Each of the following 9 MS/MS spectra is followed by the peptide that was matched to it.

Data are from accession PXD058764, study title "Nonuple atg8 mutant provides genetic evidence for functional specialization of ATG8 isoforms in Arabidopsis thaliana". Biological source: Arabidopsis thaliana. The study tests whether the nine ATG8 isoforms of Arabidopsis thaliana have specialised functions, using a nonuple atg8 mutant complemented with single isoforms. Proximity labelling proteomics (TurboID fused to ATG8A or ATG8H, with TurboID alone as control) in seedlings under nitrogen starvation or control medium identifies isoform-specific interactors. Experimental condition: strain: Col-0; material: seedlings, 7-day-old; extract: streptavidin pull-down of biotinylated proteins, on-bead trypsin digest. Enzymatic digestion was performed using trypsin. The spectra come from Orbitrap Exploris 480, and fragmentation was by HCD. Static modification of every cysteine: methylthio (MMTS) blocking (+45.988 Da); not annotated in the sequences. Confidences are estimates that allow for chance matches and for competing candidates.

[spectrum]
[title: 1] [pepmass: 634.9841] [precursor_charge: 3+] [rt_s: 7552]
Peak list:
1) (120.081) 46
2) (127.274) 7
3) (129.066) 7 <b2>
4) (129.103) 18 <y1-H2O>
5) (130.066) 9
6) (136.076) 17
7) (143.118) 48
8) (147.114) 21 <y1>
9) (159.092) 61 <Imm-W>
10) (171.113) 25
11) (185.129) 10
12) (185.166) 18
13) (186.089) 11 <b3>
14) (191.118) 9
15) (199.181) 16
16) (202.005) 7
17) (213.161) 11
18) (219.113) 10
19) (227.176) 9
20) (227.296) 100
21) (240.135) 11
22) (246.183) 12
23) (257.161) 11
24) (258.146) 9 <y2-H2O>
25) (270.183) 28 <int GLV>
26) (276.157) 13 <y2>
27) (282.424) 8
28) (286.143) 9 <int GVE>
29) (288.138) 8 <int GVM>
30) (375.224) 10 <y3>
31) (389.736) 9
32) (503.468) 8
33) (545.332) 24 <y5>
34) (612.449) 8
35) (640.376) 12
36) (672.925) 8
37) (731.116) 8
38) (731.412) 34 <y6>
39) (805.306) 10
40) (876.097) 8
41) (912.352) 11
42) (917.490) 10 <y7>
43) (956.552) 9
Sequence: GAGVEGVMVDAWWGLVEK - 0.90
PTMs: none | Molecular formula: C87H131N21O25S

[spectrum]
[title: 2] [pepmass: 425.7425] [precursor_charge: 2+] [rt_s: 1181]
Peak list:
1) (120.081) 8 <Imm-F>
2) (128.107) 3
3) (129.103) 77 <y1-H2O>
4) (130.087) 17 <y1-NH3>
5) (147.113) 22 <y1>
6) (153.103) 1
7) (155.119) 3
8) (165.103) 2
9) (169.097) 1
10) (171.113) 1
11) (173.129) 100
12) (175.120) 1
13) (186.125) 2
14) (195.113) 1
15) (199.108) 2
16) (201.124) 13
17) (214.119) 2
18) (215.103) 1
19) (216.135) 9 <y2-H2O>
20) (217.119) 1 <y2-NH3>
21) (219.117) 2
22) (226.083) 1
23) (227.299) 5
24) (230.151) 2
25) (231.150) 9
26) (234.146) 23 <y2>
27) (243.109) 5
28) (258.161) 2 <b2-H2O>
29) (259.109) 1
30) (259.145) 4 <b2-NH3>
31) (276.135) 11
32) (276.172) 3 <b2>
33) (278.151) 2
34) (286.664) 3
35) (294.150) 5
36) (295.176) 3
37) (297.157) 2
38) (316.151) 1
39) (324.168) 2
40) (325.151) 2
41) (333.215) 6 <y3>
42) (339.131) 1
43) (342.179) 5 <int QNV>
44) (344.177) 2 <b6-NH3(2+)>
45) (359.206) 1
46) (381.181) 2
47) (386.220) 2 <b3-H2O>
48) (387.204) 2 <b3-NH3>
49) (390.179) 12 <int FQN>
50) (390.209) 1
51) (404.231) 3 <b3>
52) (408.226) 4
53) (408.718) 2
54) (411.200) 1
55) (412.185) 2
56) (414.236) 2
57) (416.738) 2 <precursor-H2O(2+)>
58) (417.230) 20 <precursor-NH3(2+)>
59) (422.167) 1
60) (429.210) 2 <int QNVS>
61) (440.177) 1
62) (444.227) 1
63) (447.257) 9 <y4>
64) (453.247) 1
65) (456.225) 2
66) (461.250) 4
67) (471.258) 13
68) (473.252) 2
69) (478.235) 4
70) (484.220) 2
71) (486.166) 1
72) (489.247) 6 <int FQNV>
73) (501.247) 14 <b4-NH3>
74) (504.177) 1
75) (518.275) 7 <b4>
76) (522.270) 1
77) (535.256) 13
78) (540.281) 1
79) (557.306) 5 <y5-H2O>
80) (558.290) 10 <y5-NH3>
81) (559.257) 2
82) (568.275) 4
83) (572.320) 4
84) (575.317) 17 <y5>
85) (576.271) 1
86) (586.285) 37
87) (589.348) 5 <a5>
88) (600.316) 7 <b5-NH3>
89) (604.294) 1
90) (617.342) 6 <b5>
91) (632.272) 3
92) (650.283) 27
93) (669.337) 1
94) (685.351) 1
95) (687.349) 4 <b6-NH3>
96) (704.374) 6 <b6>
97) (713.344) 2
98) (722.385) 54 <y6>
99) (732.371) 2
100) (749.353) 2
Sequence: KFQNVSK - 0.99
PTMs: none | Molecular formula: C38H63N11O11

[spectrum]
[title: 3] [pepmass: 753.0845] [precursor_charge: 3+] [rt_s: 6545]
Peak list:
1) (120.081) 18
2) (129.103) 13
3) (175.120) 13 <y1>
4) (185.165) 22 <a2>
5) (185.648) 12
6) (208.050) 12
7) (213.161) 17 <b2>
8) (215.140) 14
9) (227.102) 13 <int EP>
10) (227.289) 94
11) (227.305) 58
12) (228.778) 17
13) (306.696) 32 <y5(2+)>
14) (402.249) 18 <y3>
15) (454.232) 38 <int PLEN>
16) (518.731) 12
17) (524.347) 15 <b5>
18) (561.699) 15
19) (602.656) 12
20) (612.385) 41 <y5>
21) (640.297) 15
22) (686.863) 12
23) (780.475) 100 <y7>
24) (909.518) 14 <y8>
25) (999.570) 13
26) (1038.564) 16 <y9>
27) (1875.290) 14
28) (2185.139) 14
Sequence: LVTPIPLENLEEEPAPLLNR - 0.90
PTMs: none | Molecular formula: C102H169N25O32

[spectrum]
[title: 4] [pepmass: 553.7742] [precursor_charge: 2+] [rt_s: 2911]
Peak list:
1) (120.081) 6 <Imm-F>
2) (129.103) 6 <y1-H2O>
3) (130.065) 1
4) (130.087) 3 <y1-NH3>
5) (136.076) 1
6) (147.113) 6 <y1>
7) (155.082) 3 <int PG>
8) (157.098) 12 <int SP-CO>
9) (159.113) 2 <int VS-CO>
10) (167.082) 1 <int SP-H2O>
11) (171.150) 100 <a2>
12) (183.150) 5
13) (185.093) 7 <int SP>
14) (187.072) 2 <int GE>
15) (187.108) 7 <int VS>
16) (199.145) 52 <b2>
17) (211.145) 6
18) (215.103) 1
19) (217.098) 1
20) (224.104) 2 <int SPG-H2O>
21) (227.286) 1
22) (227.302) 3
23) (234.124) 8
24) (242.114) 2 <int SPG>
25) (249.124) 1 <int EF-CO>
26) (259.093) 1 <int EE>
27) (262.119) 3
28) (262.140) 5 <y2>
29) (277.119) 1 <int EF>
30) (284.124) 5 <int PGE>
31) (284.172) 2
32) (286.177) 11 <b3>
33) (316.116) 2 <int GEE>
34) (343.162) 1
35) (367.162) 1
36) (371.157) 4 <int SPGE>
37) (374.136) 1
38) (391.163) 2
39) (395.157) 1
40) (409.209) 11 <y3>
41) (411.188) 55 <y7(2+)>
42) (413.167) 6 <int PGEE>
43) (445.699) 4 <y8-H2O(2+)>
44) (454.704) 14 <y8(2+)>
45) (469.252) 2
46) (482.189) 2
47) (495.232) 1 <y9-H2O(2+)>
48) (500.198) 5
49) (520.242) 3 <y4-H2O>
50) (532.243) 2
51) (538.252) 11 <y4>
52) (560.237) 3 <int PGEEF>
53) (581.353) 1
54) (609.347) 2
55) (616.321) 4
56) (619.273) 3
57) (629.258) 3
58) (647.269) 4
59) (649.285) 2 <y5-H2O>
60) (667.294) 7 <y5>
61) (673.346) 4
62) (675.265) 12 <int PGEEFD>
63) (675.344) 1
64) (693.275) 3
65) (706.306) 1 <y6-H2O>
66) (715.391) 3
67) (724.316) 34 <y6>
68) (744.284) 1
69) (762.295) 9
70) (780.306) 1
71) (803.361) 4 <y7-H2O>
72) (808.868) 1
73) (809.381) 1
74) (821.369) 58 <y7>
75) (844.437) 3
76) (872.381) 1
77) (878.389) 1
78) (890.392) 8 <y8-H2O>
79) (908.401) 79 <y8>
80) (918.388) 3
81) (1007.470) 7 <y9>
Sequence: VVSPGEEFDK - 0.99
PTMs: none | Molecular formula: C49H75N11O18

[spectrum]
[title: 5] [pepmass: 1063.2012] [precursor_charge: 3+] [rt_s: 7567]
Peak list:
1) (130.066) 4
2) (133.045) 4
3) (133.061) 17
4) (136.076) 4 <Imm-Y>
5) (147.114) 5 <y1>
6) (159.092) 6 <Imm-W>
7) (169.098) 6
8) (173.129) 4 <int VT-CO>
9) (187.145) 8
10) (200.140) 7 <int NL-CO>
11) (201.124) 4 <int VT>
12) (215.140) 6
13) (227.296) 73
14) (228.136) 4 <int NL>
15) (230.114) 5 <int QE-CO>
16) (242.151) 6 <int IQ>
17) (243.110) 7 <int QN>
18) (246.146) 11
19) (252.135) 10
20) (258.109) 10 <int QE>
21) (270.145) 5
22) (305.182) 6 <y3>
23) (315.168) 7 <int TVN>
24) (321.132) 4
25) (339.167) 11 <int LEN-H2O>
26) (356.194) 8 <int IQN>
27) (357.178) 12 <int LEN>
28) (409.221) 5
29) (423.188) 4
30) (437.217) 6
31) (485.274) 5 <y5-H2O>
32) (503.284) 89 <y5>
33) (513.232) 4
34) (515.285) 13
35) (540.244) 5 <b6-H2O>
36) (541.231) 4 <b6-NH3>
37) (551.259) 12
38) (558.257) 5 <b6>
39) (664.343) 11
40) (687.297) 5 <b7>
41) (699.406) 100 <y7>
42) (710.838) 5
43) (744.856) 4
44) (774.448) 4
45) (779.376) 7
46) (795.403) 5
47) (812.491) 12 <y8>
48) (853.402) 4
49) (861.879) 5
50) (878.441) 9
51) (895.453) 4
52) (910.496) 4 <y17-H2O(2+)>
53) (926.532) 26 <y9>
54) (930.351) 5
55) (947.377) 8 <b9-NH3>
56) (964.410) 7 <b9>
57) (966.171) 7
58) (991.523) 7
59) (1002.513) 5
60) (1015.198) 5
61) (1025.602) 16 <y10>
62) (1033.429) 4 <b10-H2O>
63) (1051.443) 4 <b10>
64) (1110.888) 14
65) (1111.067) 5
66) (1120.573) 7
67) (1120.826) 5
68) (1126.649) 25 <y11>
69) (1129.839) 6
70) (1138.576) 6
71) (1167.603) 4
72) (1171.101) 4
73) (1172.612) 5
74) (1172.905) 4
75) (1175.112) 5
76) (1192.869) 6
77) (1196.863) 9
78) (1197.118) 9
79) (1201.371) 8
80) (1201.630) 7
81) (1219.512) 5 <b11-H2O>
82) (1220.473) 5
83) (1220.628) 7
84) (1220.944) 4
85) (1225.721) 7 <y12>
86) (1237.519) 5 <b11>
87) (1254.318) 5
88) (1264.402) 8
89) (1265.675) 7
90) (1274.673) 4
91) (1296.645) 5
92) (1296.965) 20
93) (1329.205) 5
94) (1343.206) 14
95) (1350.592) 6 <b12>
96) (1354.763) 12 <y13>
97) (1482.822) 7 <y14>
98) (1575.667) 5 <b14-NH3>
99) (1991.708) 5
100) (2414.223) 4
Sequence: GNGTDLENYSWIQNLQEVTVNIPVPTGTK - 0.99
PTMs: none | Molecular formula: C140H219N37O48

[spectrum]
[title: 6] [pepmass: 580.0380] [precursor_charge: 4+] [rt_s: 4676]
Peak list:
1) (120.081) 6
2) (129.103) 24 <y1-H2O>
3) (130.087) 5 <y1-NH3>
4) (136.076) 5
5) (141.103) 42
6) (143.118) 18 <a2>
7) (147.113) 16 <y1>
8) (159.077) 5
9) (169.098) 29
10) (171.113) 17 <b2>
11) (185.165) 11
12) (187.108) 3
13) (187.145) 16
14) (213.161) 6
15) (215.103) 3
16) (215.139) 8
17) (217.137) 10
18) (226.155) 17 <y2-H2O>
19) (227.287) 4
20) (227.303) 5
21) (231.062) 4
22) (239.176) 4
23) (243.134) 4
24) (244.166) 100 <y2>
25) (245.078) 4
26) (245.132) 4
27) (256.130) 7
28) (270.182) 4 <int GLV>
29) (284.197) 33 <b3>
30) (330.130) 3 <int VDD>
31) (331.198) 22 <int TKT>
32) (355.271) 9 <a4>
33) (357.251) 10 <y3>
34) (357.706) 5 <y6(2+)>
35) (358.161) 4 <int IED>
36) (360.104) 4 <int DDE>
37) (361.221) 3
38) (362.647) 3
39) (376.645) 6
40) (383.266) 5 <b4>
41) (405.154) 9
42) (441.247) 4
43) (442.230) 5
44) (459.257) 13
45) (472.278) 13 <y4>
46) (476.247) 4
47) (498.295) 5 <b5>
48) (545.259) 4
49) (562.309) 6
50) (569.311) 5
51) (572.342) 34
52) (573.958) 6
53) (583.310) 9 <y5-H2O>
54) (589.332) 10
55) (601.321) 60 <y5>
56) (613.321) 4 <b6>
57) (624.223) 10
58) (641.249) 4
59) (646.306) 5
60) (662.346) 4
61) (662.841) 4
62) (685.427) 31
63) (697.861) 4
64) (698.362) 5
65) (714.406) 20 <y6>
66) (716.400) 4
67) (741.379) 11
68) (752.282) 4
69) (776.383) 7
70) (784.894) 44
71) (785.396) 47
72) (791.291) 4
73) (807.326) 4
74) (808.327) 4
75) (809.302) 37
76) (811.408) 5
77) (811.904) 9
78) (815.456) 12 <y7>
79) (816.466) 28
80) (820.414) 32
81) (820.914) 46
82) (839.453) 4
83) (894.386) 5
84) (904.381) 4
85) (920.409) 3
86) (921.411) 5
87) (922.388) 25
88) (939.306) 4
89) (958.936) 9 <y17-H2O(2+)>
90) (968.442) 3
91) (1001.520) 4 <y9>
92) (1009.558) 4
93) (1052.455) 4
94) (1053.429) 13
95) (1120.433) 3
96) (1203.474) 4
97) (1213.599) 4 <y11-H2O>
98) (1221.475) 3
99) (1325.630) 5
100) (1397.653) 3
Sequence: LGLVDDEDTKTEGETIEDLPK - 0.99
PTMs: none | Molecular formula: C98H161N23O41

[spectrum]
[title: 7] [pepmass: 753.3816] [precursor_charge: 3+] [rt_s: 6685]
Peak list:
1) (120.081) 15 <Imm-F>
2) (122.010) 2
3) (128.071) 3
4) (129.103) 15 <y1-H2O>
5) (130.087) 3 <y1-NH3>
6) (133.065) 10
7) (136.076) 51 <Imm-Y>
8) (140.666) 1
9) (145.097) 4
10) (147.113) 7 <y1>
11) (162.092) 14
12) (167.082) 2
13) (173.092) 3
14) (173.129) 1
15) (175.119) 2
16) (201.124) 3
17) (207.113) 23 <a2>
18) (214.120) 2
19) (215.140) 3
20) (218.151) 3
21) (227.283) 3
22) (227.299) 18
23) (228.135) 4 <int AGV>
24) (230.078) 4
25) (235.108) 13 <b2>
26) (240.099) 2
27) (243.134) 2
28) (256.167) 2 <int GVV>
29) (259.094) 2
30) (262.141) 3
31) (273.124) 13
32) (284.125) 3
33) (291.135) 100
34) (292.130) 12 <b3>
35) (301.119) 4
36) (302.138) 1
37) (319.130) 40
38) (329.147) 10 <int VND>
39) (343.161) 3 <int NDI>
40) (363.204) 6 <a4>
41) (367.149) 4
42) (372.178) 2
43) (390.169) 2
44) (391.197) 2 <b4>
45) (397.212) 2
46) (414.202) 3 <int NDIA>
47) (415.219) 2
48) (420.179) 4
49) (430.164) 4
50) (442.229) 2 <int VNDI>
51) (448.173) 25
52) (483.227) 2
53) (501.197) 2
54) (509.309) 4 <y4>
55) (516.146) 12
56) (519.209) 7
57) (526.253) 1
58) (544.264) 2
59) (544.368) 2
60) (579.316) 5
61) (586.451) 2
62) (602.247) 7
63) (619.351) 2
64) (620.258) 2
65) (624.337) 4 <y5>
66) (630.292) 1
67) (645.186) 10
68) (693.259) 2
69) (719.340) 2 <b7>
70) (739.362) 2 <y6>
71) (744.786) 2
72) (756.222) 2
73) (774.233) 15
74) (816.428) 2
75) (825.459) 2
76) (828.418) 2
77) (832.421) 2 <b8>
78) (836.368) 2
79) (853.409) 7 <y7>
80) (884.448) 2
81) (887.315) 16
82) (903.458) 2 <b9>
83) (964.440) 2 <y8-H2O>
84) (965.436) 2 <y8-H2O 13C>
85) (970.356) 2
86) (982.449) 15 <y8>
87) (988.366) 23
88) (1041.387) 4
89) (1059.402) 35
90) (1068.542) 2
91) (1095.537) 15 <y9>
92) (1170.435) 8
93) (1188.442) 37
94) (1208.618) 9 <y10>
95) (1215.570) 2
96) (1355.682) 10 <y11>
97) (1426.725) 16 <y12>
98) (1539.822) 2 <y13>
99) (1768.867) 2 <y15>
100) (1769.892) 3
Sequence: YAGVVNDIAFLIENDDSFKK - 0.99
PTMs: none | Molecular formula: C103H156N24O33

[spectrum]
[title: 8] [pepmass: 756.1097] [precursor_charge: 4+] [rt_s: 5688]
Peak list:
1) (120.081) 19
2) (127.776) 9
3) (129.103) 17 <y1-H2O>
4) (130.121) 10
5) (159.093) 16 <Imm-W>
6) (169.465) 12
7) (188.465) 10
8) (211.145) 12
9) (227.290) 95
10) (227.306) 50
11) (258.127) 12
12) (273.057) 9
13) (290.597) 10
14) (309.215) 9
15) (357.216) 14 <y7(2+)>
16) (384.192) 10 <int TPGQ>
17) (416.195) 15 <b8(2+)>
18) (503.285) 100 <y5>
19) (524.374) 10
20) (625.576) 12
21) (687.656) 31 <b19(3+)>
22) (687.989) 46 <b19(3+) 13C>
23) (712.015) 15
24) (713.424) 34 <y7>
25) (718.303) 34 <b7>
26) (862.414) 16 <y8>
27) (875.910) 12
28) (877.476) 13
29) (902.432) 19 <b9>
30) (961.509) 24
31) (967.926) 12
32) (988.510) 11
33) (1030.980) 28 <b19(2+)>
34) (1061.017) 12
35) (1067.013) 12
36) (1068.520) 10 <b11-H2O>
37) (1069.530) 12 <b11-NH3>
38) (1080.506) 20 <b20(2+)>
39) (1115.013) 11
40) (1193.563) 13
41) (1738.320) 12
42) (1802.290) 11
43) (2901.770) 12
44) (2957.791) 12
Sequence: KGCTPGQLALAWVHHQGDDVCPIPGTTK - 0.90
PTMs: only the fixed ones | Molecular formula: C130H205N37O38S4

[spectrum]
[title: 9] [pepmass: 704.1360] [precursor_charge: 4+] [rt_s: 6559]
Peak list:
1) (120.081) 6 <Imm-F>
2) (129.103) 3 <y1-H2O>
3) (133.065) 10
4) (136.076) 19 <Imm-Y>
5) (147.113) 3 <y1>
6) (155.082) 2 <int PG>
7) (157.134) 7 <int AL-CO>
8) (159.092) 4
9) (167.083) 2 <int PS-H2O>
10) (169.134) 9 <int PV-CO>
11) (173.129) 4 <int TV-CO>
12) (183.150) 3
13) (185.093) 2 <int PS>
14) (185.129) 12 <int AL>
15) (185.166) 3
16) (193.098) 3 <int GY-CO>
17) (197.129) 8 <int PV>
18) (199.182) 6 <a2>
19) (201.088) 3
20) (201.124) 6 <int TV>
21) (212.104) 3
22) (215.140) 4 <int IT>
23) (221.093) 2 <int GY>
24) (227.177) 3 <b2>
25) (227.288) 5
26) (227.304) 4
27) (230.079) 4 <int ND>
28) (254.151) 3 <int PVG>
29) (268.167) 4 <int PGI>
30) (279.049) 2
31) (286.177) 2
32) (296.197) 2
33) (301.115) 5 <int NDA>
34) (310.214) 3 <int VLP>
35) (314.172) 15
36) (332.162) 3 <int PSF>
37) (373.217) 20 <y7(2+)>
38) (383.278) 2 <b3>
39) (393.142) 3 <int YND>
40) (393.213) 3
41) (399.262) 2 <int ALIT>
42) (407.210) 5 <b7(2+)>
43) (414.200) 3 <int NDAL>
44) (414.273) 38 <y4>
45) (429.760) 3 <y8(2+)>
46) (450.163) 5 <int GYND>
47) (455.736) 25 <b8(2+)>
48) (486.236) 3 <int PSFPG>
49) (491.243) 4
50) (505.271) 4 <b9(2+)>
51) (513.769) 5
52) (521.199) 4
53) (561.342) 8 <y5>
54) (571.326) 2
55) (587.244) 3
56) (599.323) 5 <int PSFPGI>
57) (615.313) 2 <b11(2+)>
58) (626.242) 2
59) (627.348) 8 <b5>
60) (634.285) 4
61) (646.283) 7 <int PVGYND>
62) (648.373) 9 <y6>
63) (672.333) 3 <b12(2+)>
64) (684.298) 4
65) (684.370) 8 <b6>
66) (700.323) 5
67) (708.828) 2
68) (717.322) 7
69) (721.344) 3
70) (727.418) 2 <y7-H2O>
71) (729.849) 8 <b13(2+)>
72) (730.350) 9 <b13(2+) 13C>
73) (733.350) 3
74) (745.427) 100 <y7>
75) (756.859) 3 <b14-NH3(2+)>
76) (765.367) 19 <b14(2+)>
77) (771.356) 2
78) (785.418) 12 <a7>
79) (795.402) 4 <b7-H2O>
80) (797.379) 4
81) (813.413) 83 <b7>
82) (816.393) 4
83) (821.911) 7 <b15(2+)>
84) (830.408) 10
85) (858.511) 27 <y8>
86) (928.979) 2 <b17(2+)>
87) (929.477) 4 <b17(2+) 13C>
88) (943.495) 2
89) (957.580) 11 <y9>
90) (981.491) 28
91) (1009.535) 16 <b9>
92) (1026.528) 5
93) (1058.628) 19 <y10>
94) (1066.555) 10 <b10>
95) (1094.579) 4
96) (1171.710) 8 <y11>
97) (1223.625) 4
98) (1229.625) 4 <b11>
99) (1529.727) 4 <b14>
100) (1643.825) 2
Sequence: ILREDGEPVGYNDALITVLPSFPGIK - 0.98
PTMs: none | Molecular formula: C129H205N31O39